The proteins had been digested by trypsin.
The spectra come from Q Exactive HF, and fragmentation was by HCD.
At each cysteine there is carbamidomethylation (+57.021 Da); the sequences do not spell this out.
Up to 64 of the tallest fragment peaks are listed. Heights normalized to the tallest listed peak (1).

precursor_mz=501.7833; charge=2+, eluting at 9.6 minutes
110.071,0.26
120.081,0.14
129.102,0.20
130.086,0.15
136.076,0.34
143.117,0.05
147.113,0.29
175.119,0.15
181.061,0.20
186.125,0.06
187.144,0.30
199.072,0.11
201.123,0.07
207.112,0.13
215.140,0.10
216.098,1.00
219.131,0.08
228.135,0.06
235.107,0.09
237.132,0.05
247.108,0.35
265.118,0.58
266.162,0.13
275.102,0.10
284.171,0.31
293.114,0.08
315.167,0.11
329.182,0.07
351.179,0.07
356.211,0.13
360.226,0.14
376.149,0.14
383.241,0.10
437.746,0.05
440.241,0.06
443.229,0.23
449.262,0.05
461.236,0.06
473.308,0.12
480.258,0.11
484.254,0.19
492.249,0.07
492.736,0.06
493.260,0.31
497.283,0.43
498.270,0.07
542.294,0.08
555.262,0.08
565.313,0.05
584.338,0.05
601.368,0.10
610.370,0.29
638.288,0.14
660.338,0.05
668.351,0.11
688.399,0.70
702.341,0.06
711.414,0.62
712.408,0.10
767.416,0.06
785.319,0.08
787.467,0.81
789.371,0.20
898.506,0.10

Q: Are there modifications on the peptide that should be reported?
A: None to report.

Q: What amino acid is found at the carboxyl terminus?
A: K, that is, lysine.

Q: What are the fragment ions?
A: 147.11 = y1 +K; 360.23 = y3 +NV; 473.31 = y4 +I; 601.37 = y5 +Q; 688.40 = y6 +S; 787.47 = y7 +V; 216.10 = b2 +SQ; 315.17 = b3 +V; 129.10 = y1-H2O; 130.09 = y1-NH3; 584.34 = y5-NH3; 898.51 = y8-NH3; 449.26 = y8-H2O²⁺; 199.07 = b2-NH3; 329.18 = int(SQI); 443.23 = int(QVSQ)

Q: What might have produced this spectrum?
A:
1. SQVSQINVK, 99%
Another precursor seems to contribute: EYTINVHK/2 at m/z 502.26, with 284.17 = y2; 293.11 = b2; 383.24 = y3; 497.28 = y4; 610.37 = y5; 711.41 = y6